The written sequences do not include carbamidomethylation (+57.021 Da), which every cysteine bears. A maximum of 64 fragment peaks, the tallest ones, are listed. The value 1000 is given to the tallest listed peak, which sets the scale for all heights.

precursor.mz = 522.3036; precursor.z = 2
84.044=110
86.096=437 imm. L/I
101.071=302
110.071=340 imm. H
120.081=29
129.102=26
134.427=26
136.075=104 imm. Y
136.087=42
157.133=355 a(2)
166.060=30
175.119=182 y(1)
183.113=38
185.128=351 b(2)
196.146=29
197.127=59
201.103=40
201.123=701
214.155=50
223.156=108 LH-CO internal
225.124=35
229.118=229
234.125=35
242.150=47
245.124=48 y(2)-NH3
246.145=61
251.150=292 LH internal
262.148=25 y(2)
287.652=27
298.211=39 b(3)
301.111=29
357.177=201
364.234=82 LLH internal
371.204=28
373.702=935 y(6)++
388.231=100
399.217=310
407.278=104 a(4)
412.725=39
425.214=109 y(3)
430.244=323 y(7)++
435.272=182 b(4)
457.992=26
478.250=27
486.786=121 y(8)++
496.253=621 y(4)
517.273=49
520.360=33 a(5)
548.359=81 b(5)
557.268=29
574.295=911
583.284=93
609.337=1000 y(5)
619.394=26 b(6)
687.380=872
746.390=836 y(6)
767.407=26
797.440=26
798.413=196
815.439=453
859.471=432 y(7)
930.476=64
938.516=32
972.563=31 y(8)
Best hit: ALLHLAYSR (99%)
Formula: C48H78N14O12
Calculated monoisotopic mass: 1042.5924 Da
Mass error: +0.3 ppm
Matched intensity: 57%
Observed mass: 1042.593 Da
Likely co-fragmented peptide: DLQLGENVR [z=2] - 229.118 is b(2), 357.177 is b(3), 388.231 is y(3), 517.273 is y(4), 574.295 is y(5), 687.380 is y(6), 815.439 is y(7)

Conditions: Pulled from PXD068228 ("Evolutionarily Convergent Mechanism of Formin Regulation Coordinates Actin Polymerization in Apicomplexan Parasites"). Sampled organism(s): Toxoplasma gondii ME49. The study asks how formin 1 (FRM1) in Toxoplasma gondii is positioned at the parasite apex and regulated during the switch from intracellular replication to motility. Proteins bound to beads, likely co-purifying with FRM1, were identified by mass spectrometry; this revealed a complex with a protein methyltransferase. Recorded for this sample: strain: ME49; extract: in-gel tryptic digest. The peptides come from proteins digested with trypsin. Instrument: Orbitrap Eclipse.